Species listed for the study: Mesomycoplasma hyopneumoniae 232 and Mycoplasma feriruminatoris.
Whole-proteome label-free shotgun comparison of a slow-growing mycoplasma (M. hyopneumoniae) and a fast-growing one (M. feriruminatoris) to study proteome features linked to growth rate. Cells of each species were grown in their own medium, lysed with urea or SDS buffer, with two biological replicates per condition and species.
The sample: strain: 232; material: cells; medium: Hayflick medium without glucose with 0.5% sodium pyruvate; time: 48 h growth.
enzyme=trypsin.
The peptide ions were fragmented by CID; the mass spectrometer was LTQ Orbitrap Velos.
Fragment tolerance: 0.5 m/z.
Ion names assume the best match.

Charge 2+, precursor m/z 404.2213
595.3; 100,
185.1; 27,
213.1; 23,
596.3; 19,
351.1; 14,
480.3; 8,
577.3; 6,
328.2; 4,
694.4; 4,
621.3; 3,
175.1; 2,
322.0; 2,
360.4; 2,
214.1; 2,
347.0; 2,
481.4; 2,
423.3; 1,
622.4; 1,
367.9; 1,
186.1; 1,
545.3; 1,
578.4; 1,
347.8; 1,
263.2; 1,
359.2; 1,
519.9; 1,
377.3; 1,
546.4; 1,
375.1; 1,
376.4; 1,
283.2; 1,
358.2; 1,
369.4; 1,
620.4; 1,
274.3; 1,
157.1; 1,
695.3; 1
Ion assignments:
480.3,y4
595.3,y5 +D
694.4,y6 +V
213.1,b2 +LV
328.2,b3 +D
577.3,y5-H2O
185.1,a2
481.4,y4 isotope
578.4,y5-H2O isotope
596.3,y5 isotope
695.3,y6 isotope
Top hit: LVDGTFR 0.99
Monoisotopic mass: 806.4287 Da
Error: -0.7 ppm
Matched intensity: 79%
Bond coverage: 3 of 6
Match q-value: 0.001
Protein: Ribonuclease III (rnc, Q600P3)
Residues: 138-144
Measured neutral mass: 806.428 Da
Stretches of unproven order: G4-R7